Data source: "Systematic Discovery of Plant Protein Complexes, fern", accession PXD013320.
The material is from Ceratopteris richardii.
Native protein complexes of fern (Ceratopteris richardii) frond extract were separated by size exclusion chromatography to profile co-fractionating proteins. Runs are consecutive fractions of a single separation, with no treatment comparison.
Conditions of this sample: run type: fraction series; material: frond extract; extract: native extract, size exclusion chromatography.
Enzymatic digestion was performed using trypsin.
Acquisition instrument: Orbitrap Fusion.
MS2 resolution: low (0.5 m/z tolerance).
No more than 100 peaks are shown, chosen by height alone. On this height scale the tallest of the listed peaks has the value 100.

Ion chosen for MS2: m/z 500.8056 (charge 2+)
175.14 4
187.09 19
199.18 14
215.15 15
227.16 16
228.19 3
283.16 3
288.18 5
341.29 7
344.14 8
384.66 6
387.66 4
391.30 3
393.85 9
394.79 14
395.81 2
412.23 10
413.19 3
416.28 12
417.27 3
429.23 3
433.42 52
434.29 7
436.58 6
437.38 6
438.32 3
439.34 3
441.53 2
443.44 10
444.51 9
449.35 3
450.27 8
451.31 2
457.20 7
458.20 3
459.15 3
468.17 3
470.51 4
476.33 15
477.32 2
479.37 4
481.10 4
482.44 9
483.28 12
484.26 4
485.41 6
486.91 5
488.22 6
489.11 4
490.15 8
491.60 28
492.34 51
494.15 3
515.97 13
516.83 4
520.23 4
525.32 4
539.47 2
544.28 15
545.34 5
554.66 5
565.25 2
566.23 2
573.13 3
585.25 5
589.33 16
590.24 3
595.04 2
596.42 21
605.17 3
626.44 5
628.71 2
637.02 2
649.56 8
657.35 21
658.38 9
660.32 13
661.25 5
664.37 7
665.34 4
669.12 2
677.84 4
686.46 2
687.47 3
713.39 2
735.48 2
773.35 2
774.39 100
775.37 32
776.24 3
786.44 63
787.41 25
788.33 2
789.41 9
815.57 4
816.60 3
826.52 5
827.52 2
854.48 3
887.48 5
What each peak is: 476.33 = y4; 589.33 = y5; 660.32 = y6; 774.39 = y7; 887.48 = y8; 227.16 = b2; 341.29 = b3; 412.23 = b4; 525.32 = b5; 854.48 = b8; 199.18 = a2; 491.60 = parent-H2O 2+; 413.19 = b4 M+1; 477.32 = y4 M+1; 590.24 = y5 M+1; 661.25 = y6 M+1; 775.37 = y7 M+1
Interpretation: ILNAISIEK [very strong, 98%]
Modifications: none; Elemental formula: C45H81N11O14; Monoisotopic mass: 999.5964 Da; Precursor error: +0.2 ppm; Intensity explained: 30%; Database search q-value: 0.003; Residues the ladder does not order: S6-E8